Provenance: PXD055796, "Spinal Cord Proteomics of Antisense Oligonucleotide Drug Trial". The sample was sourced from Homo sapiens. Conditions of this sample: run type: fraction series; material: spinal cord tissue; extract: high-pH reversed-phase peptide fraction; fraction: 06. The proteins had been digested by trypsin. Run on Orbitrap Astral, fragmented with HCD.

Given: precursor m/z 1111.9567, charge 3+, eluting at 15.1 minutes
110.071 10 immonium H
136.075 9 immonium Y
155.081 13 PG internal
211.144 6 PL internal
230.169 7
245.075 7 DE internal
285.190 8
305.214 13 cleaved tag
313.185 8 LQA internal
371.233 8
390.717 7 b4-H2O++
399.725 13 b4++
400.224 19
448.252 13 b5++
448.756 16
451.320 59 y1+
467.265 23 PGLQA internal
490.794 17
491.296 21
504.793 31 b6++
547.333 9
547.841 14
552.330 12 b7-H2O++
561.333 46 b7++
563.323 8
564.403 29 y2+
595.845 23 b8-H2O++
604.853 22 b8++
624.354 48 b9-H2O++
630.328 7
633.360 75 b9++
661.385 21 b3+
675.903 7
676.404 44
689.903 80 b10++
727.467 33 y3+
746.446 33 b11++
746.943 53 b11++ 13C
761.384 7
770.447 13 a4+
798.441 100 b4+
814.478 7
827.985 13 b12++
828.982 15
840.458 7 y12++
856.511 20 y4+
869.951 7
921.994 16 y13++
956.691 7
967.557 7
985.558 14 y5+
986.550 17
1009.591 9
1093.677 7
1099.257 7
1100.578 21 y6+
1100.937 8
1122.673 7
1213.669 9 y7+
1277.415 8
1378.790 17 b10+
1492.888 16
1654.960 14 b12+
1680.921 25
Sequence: [TMTpro]-QVEHPLLSGLLYPGLQALDEEYLK[TMTpro] (99%)
PTMs: a TMTpro tag on the N-terminus and a TMTpro tag on K24
Chemical formula: C142[13C]14H247N31[15N]4O44
Calculated mass: 3332.8517 Da
Precursor error: -1.0 ppm
Bond coverage: 17 of 23
Protein: Tyrosine--tRNA ligase, cytoplasmic (YARS1, P54577)
Protein positions: 155-178
Precursor neutral mass: 3332.848 Da